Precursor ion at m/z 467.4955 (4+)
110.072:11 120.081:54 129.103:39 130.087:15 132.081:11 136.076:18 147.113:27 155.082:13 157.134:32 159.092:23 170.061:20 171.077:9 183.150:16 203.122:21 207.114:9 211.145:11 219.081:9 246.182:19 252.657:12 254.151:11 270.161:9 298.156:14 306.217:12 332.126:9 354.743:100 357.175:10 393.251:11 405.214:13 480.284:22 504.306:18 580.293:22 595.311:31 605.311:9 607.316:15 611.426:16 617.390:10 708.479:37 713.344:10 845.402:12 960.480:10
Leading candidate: WKELTTRDEIDSFVK, 99%
Chemical formula: C84H131N21O27; Calculated mass: 1865.9523 Da; Explained intensity: 37%; Bond coverage: 7 of 14; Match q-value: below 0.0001
Fragment annotation: y1+ at 147.11, y2+ at 246.18, y3+ at 393.25, y4+ at 480.28, y5+ at 595.31, y5++ at 298.16, y10++ at 605.31, b9++ at 580.29, y1-H2O+ at 129.10, y1-NH3+ at 130.09, imm. F at 120.08, imm. W at 159.09

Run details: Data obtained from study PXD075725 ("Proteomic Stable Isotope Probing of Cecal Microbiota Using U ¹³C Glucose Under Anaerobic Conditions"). Conditions of this sample: organism: mouse cecal microbiota; treatment: 100% U-13C glucose labelling; medium: deoxygenated M9 medium with 0.3 g/L sodium thioglycolate; setting: anaerobic incubation. enzyme=trypsin. Recorded with HCD fragmentation (instrument: Orbitrap Fusion Lumos).